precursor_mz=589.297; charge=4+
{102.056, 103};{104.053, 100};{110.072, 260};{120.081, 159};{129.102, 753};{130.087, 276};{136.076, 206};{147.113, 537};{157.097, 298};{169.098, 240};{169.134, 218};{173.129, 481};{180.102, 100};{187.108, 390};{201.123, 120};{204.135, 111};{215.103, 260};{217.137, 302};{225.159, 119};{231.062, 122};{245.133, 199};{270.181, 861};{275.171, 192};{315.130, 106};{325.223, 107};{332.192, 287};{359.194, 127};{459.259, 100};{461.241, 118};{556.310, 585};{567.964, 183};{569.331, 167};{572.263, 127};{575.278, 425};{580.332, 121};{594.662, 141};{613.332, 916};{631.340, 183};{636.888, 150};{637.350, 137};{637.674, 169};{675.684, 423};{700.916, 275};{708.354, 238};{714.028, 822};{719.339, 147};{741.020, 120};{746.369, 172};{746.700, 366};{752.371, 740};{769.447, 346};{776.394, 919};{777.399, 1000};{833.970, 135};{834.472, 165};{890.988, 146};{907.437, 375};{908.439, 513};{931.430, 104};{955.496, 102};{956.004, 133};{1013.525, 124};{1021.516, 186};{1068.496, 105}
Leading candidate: VDN(+0.98)DENEHQLSLRTVSLGAGAK, 0.55; or VDNDEN(+0.98)EHQLSLRTVSLGAGAK, 0.25; or VDNDENEHQLSLRTVSLGAGAK selected as M+1, 0.10
Organism: Mus musculus
Precursor neutral mass: 2353.159 Da
Peaks accounted for under the best match:
{102.056, 103} [imm E];{104.053, 100} [unknown];{110.072, 260} [imm H];{120.081, 159} [unknown];{129.102, 753} [y1-18];{130.087, 276} [y1-17];{136.076, 206} [unknown];{147.113, 537} [y1];{157.097, 298} [unknown];{169.098, 240} [unknown];{169.134, 218} [unknown];{173.129, 481} [unknown];{180.102, 100} [unknown];{187.108, 390} [a2];{201.123, 120} [y2-17];{204.135, 111} [unknown];{215.103, 260} [b2];{217.137, 302} [unknown];{225.159, 119} [unknown];{231.062, 122} [unknown];{245.133, 199} [unknown];{270.181, 861} [unknown];{275.171, 192} [y3];{315.130, 106} [unknown];{325.223, 107} [unknown];{332.192, 287} [unknown];{359.194, 127} [unknown];{459.259, 100} [unknown];{461.241, 118} [unknown];{556.310, 585} [y16^3];{567.964, 183} [unknown];{569.331, 167} [unknown];{572.263, 127} [unknown];{575.278, 425} [unknown];{580.332, 121} [unknown];{594.662, 141} [unknown];{613.332, 916} [unknown];{631.340, 183} [unknown];{636.888, 150} [y13^2];{637.350, 137} [y18^3];{637.674, 169} [unknown];{675.684, 423} [y19^3];{700.916, 275} [y14^2];{708.354, 238} [unknown];{714.028, 822} [y20^3];{719.339, 147} [unknown];{741.020, 120} [unknown];{746.369, 172} [unknown];{746.700, 366} [unknown];{752.371, 740} [y21^3];{769.447, 346} [y15^2];{776.394, 919} [unknown];{777.399, 1000} [unknown];{833.970, 135} [y16^2];{834.472, 165} [y16^2 13C];{890.988, 146} [y17^2];{907.437, 375} [unknown];{908.439, 513} [unknown];{931.430, 104} [unknown];{955.496, 102} [y18^2];{956.004, 133} [y18^2 13C];{1013.525, 124} [unknown];{1021.516, 186} [unknown];{1068.496, 105} [unknown]

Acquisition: The sample was obtained from Mus musculus. Sample details: strain: C57BL/10J; extract: SDS lysate, MED FASP LysC and trypsin digest. The proteins were cleaved with trypsin. Fragmentation by HCD; spectra measured on Q Exactive HF.